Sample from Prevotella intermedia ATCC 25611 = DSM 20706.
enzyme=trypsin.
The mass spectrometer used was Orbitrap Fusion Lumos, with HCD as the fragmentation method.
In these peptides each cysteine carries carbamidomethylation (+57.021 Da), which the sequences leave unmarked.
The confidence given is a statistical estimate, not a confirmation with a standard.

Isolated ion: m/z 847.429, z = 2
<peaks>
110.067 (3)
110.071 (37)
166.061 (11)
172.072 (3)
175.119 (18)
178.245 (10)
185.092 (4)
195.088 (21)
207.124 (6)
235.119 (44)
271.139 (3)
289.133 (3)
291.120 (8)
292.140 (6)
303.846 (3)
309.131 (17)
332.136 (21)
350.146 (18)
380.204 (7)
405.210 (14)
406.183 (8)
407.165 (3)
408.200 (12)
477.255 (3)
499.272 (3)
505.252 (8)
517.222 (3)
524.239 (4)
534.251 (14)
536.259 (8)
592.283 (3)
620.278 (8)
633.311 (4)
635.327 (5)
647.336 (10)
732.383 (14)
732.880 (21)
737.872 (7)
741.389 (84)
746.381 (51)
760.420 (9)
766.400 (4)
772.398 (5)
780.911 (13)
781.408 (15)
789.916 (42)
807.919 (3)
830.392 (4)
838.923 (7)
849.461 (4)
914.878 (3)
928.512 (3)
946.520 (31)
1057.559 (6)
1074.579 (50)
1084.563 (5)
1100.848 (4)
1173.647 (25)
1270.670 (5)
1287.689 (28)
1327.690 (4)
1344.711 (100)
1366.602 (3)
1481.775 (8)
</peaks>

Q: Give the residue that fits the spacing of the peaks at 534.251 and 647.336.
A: That is a gap of 113.085, so it matches leucine or isoleucine (L/I) (residue mass 113.084).

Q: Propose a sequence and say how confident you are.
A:
1. DPHGNVQVSLIETER: 99%

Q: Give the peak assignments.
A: 175.119 [y(1)], 405.210 [y(3)], 534.251 [y(4)], 647.336 [y(5)], 760.420 [y(6)], 946.520 [y(8)], 1074.579 [y(9)], 1173.647 [y(10)], 1287.689 [y(11)], 1344.711 [y(12)], 1481.775 [y(13)], 741.389 [y(13)^2+], 789.916 [y(14)^2+], 350.146 [b(3)], 407.165 [b(4)], 620.278 [b(6)], 517.222 [y(4)-17], 928.512 [y(8)-18], 1057.559 [y(9)-17], 1270.670 [y(11)-17], 1327.690 [y(12)-17], 732.383 [y(13)-18^2+], 732.880 [y(13)-17^2+], 780.911 [y(14)-18^2+], 781.408 [y(14)-17^2+], 332.136 [b(3)-18], 185.092 [a(2)], 592.283 [a(6)], 838.923 [precursor-17^2+], 172.072 [GN internal], 195.088 [HG internal], 207.124 [PH-28 internal], 235.119 [PH internal], 271.139 [GNV internal], 292.140 [PHG internal], 309.131 [HGN internal], 406.183 [PHGN internal], 408.200 [HGNV internal], 505.252 [PHGNV internal], 633.311 [PHGNVQ internal], 110.071 [immonium H]